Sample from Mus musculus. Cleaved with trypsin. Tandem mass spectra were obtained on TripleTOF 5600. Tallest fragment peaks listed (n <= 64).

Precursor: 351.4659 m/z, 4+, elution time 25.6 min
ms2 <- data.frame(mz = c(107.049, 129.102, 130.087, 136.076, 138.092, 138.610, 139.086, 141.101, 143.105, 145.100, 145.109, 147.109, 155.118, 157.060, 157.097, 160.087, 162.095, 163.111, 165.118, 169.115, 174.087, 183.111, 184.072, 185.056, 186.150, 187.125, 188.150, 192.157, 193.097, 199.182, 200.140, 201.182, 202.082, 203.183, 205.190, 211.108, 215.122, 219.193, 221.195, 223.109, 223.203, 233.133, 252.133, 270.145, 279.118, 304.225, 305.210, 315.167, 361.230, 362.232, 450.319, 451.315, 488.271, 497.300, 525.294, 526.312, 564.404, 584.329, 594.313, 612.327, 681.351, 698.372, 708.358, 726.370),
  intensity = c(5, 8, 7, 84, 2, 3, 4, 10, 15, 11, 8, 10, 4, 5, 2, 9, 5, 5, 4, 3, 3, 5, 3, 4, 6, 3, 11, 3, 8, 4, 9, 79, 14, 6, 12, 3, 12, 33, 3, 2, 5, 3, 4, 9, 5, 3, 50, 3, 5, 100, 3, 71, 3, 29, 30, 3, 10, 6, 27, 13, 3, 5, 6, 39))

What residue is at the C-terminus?
Lysine, i.e. K.

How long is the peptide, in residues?
7 residues long.

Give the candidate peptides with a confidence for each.
1. (+304.21)-GYSNLLK(+304.21) (prob. 99%)

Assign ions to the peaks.
136.08 = imm. Y, 174.09 = int SN-CO, 184.07 = int SN-H2O, 202.08 = int SN, 305.21 = whole tag, 315.17 = int SNL, 362.23 = b1, 451.32 = y1, 497.30 = a2, 525.29 = b2, 564.40 = y2, 584.33 = a3, 594.31 = b3-H2O, 612.33 = b3, 698.37 = a4, 708.36 = b4-H2O, 726.37 = b4

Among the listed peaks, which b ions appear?
b1, b2, b3 and b4.

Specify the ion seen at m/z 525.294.
m/z: 525.294 | Ion: b2 | Description: the first 2 residues (GY), charge 1+

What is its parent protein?
Probable ATP-dependent RNA helicase DDX5 (Ddx5, Q61656), residues 517 to 523.

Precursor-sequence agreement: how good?
Calculated m/z: 351.4683; error: -6.8 ppm.